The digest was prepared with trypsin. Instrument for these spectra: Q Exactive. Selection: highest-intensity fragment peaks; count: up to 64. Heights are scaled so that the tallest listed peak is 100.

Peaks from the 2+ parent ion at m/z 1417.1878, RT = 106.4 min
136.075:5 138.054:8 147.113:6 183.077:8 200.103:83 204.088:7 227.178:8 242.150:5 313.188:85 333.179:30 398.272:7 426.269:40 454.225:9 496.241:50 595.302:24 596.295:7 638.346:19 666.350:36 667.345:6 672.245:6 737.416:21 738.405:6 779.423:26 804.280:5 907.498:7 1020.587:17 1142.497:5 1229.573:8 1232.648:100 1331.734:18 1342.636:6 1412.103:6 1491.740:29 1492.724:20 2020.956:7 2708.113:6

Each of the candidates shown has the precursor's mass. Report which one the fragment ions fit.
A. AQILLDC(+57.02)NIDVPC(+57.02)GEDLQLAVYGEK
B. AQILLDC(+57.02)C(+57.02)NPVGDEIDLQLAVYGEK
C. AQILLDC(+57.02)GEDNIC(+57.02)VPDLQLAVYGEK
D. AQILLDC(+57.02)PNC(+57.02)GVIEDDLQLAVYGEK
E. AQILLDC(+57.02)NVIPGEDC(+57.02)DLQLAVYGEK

C

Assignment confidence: very high
Peak annotations: y(1) +K = 147.113 | y(3) +GE = 333.179 | y(4) +Y = 496.241 | y(5) +V = 595.302 | y(6) +A = 666.350 | y(7) +L = 779.423 | y(8) +Q = 907.498 | y(9) +L = 1020.587 | y(11) +PD = 1232.648 | y(12) +V = 1331.734 | y(13) +C(+57.02) = 1491.740 | b(2) +AQ = 200.103 | b(3) +I = 313.188 | b(4) +L = 426.269 | b(12) = 1342.636 | b(2)-NH3 = 183.077 | int(IL) = 227.178 | int(QI) = 242.150 | imm Y = 136.075